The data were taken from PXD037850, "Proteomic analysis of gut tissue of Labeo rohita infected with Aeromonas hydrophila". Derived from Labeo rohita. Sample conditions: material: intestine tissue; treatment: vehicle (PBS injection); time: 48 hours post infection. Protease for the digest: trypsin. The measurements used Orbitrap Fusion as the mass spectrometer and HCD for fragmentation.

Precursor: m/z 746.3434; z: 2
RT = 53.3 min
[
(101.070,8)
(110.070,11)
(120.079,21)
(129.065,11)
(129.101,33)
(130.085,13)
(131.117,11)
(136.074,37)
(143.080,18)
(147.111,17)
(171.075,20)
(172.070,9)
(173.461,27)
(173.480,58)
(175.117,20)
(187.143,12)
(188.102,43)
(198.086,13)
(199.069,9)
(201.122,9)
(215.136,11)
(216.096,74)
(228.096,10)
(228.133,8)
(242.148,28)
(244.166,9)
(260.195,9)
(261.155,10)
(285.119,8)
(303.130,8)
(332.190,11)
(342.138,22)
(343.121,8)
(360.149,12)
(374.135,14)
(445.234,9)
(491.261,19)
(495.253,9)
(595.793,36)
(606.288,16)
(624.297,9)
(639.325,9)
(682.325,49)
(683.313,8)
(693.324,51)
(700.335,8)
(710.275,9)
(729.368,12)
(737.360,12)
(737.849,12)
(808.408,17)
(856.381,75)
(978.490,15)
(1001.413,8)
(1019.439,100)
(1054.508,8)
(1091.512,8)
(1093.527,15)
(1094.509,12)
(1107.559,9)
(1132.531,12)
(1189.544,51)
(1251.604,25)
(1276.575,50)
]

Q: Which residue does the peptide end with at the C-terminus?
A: K, that is, lysine.

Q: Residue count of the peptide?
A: Its length is 13 residues.

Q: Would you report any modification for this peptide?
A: The answer is yes: carbamidomethylation on C10.

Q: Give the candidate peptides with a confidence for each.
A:
  NTSGLYYSDC[Carbamidomethyl]ALK: 99%

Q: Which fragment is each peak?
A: 129.101 [y1-18], 130.085 [y1-17], 136.074 [Imm-Y], 147.111 [y1], 188.102 [a2], 198.086 [b2-18], 199.069 [b2-17], 216.096 [b2], 260.195 [y2], 285.119 [b3-18], 303.130 [b3], 342.138 [b4-18], 343.121 [b4-17], 360.149 [b4], 491.261 [y4], 606.288 [y5], 693.324 [y6], 856.381 [y7], 1001.413 [b9], 1019.439 [y8], 1132.531 [y9], 1189.544 [y10], 1276.575 [y11]
Likely interfering peptide: LQGSEAVALEYQGK (2+), giving 242.148 [b2], 332.190 [y3], 495.253 [y4], 624.297 [y5], 1107.559 [y10], 1251.604 [y12]